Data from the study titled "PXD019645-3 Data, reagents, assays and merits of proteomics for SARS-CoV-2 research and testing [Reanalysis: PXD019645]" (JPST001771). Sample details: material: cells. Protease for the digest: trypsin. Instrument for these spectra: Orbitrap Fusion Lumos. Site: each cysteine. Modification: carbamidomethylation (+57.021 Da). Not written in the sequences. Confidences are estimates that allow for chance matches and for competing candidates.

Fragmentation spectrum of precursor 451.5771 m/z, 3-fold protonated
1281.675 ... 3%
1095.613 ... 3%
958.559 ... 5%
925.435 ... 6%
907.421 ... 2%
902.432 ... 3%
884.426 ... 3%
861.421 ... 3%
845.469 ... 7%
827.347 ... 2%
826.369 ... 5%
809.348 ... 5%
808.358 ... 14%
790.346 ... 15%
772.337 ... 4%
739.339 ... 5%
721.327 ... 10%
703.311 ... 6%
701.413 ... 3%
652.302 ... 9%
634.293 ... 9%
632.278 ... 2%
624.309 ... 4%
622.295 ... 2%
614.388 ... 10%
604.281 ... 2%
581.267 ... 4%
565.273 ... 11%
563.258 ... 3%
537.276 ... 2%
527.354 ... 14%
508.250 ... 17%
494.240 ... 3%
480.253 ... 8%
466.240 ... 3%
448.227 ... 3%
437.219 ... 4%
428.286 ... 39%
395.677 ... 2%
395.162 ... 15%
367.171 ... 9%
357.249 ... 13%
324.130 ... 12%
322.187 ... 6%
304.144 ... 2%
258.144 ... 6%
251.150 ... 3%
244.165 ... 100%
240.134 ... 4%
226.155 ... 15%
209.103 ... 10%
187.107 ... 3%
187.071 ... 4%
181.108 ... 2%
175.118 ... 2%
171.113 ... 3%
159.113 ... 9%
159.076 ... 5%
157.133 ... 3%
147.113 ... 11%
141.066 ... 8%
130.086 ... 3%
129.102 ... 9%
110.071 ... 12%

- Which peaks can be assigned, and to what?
  147.113 y1 +K, 244.165 y2 +P, 357.249 y3 +L, 428.286 y4 +A, 527.354 y5 +V, 614.388 y6 +S, 701.413 y7 +S, 845.469 y9 +GS, 958.559 y10 +L, 1095.613 y11 +H, 1281.675 y13 +DA, 187.071 b2 +AD, 395.162 b4 +AH, 508.250 b5 +L, 565.273 b6 +G, 652.302 b7 +S, 739.339 b8 +S, 826.369 b9 +S, 925.435 b10 +V, 129.102 y1-18, 130.086 y1-17, 226.155 y2-18, 634.293 b7-18, 721.327 b8-18, 808.358 b9-18, 907.421 b10-18, 159.076 a2, 367.171 a4, 480.253 a5, 537.276 a6, 624.309 a7, 159.113 int(SV-28), 171.113 int(LG), 181.108 int(AH-28), 187.107 int(SV), 209.103 int(AH), 240.134 int(LGS-18), 251.150 int(HL), 258.144 int(LGS), 322.187 int(AHL), 324.130 int(DAH), 110.071 Imm-H

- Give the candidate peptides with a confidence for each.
  ADAHLGSSSVALPK, probability 99%